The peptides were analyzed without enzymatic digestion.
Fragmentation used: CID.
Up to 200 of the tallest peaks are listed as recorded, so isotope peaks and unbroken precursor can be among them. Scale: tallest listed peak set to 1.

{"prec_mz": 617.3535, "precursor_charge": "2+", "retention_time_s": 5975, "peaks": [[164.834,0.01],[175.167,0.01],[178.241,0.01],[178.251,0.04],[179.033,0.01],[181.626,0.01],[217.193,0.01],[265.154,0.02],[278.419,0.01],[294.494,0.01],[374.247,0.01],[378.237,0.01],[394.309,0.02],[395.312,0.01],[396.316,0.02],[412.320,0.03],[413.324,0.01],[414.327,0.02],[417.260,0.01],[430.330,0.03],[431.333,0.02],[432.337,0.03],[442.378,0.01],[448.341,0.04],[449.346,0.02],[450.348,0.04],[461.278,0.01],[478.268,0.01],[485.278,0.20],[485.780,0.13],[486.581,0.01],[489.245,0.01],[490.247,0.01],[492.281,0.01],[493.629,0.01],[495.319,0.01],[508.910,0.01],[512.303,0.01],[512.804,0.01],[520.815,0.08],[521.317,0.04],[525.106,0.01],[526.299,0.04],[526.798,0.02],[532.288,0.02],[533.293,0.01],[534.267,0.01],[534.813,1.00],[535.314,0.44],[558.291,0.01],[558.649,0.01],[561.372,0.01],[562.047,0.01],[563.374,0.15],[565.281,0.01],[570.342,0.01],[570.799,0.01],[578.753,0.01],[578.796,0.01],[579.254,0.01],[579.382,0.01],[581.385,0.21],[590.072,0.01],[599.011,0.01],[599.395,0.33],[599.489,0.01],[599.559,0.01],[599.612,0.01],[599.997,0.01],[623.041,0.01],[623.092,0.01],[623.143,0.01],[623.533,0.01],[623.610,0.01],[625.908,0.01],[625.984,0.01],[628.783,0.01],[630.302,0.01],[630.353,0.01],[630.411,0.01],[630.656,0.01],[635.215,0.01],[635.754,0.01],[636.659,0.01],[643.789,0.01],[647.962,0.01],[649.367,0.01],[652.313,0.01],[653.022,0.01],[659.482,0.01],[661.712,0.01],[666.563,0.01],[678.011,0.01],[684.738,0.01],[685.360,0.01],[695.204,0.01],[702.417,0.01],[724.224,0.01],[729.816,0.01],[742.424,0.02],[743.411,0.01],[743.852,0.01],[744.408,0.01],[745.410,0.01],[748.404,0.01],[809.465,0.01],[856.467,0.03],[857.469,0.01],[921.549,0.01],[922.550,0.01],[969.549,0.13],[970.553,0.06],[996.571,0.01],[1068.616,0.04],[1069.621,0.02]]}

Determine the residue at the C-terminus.
Residue: phenylalanine (F).

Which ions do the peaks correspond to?
265.15 (y2) | 378.24 (y3) | 417.26 (b3) | 485.28 (b8++) | 485.78 (b8++ 13C) | 492.28 (y4) | 526.30 (b9-NH3++) | 526.80 (b9-NH3++ 13C) | 532.29 (b4) | 533.29 (b4 13C) | 534.81 (b9++) | 535.31 (b9++ 13C) | 702.42 (y6) | 742.42 (b6) | 856.47 (b7) | 857.47 (b7 13C) | 969.55 (b8) | 970.55 (b8 13C) | 1068.62 (b9) | 1069.62 (b9 13C)

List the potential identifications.
RLFDPINLVF - 99%